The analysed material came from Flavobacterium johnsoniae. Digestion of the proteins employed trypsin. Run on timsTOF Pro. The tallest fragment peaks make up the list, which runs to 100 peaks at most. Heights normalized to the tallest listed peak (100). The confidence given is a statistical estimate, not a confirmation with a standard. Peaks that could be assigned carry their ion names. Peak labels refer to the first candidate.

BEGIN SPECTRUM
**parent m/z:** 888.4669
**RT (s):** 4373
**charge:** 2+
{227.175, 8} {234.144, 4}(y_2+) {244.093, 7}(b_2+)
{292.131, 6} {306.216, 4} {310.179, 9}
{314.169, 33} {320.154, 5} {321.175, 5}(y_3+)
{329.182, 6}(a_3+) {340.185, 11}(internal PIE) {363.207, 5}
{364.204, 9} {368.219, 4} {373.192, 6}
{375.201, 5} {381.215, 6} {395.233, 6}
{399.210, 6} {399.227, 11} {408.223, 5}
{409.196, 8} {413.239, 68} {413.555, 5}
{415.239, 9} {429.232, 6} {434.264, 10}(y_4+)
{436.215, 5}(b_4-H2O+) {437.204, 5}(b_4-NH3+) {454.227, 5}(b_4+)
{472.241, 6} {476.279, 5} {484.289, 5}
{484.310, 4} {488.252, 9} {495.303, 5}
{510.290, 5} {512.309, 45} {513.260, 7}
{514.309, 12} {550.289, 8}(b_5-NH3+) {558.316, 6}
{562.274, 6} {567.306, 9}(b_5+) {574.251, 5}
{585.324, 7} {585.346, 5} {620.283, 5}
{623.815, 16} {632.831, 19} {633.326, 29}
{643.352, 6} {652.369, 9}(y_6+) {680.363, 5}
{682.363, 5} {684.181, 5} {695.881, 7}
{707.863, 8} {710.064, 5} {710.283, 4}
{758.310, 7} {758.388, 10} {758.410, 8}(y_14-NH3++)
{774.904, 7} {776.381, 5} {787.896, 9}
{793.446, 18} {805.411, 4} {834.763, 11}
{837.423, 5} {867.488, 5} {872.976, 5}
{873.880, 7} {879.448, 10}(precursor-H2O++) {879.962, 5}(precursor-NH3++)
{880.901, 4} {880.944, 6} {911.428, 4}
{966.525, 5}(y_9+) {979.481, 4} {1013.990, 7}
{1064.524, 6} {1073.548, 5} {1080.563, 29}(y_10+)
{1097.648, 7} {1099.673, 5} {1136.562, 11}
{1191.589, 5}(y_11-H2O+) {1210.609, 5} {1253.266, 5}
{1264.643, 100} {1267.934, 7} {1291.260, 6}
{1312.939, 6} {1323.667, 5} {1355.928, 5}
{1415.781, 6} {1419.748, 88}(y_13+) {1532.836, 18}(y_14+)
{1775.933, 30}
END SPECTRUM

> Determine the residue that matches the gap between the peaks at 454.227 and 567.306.
Observed difference: 113.079. Matching residue: leucine or isoleucine (L/I). Residue mass: 113.084.

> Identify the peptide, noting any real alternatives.
ENLPIENTNVFALSSK (prob. 95%)
Likely also present: AIEVVPGTTDLGFTEVK (2+, m/z 888.47): b_3+ 314.169, b_4+ 413.239, b_5+ 512.309, y_6+ 680.363, y_7+ 793.446, y_12+ 1264.643